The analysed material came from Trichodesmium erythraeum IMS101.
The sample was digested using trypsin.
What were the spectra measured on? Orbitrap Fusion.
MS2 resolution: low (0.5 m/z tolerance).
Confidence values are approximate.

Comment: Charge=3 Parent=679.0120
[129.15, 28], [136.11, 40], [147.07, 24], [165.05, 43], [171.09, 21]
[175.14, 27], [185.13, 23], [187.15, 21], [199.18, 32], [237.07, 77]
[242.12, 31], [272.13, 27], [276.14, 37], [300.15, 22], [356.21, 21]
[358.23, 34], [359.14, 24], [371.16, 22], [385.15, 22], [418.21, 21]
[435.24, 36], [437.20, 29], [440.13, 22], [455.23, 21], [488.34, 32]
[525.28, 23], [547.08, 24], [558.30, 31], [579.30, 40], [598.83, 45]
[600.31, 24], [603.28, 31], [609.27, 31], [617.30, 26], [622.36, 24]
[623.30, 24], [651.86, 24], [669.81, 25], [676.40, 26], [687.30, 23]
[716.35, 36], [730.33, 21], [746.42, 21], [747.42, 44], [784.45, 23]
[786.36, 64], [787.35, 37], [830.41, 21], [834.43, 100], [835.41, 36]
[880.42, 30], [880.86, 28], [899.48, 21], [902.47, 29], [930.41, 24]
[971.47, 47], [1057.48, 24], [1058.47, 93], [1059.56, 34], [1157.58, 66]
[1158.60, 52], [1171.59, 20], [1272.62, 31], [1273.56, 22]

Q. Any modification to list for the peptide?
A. No, nothing to report.

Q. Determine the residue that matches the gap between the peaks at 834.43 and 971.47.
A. The two peaks differ by 137.04; this matches histidine (H), residue mass 137.06.

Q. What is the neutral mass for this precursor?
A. First m/z − 1.00728, then × 3: 2034.014 Da.

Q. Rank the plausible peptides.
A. FQGTDLTTLSHSALQPYR
Chance of being right: 0.99

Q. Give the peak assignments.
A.
136.11 imm. Y
175.14 y1
276.14 b2
418.21 y3-NH3 or y7++
435.24 y3
676.40 y5
687.30 y12++
730.33 y6-NH3
747.42 y6
834.43 y7
835.41 y7 M+1
880.42 y16++
971.47 y8
1058.47 y9
1059.56 y9 M+1
1171.59 y10
1272.62 y11
1273.56 y11 M+1

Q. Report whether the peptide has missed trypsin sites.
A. The peptide contains none.

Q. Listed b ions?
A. b2.

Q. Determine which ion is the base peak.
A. m/z 834.43 is y7: the last 7 residues (SALQPYR), charge 1+.

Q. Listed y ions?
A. y1, y3, y5, y6, y7, y8, y9, y10, y11, y12 and y16.